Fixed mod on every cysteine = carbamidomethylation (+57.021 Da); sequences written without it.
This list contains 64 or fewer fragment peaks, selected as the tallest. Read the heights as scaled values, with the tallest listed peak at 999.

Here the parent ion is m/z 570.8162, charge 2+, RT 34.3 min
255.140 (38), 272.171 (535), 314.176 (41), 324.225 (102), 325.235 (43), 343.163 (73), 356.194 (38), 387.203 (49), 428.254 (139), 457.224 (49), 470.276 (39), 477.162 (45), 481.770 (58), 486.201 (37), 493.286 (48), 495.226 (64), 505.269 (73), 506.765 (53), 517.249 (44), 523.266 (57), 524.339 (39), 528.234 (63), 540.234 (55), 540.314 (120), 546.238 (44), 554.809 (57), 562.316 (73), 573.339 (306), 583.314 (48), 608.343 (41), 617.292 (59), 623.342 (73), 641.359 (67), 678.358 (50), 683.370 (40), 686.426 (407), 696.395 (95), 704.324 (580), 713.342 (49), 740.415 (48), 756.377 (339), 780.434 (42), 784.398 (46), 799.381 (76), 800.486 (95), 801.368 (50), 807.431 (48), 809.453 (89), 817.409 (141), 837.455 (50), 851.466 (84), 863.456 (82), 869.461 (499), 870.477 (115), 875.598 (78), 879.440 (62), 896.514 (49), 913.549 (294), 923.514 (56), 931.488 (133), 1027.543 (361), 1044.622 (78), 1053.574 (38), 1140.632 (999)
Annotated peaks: y2 272.171, y3 387.203, y5 617.292, y6 704.324, y7 817.409, y9 1027.543, b3 324.225, b5 524.339, b8 869.461, y7-H2O 799.381, y9-H2O²⁺ 505.269, b8-H2O 851.466, p 1140.632
Suggested sequence: LPLLSETDPR - near certain
Elemental formula: C50H85N13O17
Mass error: -0.7 ppm
Cleavages seen: 6 of 9
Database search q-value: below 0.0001
Neutral mass: 1139.618 Da
Residues the ladder does not order: P2-L3, E6-T7, P9-R10

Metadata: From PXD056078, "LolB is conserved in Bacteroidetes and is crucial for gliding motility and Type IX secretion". This one is from Flavobacterium johnsoniae. Enzyme used for proteolysis: trypsin. The peptides were measured on timsTOF Pro.